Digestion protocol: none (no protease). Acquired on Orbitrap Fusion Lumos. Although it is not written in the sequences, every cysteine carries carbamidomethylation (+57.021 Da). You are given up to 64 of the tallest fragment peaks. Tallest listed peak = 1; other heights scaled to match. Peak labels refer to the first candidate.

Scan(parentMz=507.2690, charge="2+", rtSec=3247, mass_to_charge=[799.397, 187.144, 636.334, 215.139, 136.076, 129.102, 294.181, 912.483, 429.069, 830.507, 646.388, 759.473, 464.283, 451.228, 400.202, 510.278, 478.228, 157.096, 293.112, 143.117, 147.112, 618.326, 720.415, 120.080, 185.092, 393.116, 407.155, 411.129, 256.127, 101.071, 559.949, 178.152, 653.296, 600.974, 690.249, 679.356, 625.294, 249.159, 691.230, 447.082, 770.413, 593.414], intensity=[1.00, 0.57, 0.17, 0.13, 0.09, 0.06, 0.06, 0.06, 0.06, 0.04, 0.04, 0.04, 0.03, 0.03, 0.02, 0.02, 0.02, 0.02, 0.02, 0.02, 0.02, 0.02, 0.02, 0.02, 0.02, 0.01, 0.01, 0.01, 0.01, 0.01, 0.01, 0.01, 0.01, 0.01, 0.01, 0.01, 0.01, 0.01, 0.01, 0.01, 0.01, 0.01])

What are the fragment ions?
[(147.11, "y1 +K"), (294.18, "y2 +F"), (636.33, "y6"), (799.40, "y7 +Y"), (400.20, "y7^2"), (912.48, "y8 +L"), (215.14, "b2 +TL"), (129.10, "y1-18"), (618.33, "y6-18"), (187.14, "a2"), (157.10, "int. GV"), (293.11, "int. YE"), (407.16, "int. YEGG"), (120.08, "imm. F"), (136.08, "imm. Y")]

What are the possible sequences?
TLYEGGVFK
ID confidence: confident